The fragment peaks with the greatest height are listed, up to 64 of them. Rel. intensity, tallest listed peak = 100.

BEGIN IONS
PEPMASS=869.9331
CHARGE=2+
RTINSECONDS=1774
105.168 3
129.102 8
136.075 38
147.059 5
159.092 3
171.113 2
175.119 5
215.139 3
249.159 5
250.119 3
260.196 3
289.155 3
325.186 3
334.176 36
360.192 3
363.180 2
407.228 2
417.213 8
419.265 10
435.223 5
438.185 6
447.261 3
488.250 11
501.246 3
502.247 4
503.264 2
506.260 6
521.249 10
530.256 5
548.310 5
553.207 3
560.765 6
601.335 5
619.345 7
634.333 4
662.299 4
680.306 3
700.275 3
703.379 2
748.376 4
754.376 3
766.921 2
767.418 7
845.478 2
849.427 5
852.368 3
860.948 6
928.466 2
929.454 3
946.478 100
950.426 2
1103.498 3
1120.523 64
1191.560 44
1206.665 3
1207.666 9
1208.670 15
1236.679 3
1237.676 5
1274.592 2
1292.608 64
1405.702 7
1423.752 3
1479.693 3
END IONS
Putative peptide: LGYITAC[Propionamide]PTNLGTGMR
Probability correct: 0.45
Also possible: LGYLTAC[Propionamide]PTNLGTGMR 0.45
I/L variants: identical fragment masses.
Fragment assignments (best match): y1 +R = 175.119; y3 +GM = 363.180; y5 +GT = 521.249; y6 +L = 634.333; y7 +N = 748.376; y8 +T = 849.427; y9 +P = 946.478; y10 +C[Propionamide] = 1120.523; y10++ = 560.765; y11 +A = 1191.560; y12 +T = 1292.608; y13 +I = 1405.702; b2 +LG = 171.113; b3 +Y = 334.176; b4 +I = 447.261; b5 +T = 548.310; b6 +A = 619.345; y9-H2O = 928.466; y9-NH3 = 929.454; y10-NH3 = 1103.498; y12-H2O = 1274.592; b6-H2O = 601.335; a4 = 419.265; internal IT = 215.139; internal GYIT = 435.223; imm(Y) = 136.075

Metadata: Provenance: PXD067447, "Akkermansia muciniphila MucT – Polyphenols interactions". The sample under study is from Akkermansia muciniphila ATCC BAA-835. Sample conditions: strain: MucT (ATCC BAA-835); material: cells; medium: basal medium; treatment: vehicle control; time: 21 h. The digestion used trypsin. The spectra come from Orbitrap Exploris 480, and fragmentation was by HCD.